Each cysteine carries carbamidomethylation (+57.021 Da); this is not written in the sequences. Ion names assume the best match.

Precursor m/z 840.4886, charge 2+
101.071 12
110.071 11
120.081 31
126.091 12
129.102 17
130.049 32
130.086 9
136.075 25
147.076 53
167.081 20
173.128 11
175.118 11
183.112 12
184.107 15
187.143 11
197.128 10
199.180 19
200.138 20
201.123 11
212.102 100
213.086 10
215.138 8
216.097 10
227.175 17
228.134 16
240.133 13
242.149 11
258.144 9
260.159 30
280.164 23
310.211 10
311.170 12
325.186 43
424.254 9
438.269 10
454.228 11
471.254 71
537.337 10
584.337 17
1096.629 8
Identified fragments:
| m/z | ion |
|---|---|
| 101.071 | imm. Q |
| 130.049 | y(1)-NH3 |
| 147.076 | y(1) |
| 199.180 | a(2) |
| 227.175 | b(2) |
| 228.134 | internal AGV |
| 240.133 | internal GVT-H2O |
| 242.149 | y(2)-H2O |
| 258.144 | internal GVT |
| 260.159 | y(2) |
| 310.211 | internal VLP |
| 325.186 | internal LPN |
| 424.254 | internal VLPN |
| 438.269 | internal LPNI |
| 454.228 | y(4)-NH3 |
| 471.254 | y(4) |
| 537.337 | b(6)-H2O |
| 584.337 | y(5) |
| 1096.629 | b(12) |
Likeliest peptide: LLAGVTISQGGVLPNIQ (90%)
Mods: none; Elemental formula: C75H130N20O23; Intensity explained: 51%; Backbone bonds with an ion: 5 of 16; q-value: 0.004; Stretches of unproven order: A3-V12, P14-N15

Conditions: Species of origin: Brugia malayi. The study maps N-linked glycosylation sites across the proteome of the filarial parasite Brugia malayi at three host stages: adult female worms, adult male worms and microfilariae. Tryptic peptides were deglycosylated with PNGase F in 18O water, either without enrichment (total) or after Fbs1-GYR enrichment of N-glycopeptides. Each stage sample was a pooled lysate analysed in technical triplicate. Sample conditions: material: microfilariae; time: microfilariae; treatment: PNGase F deglycosylation in 18O water; extract: total tryptic peptides (no enrichment). The proteins underwent trypsin digestion. The measurements used Q Exactive as the mass spectrometer and HCD for fragmentation.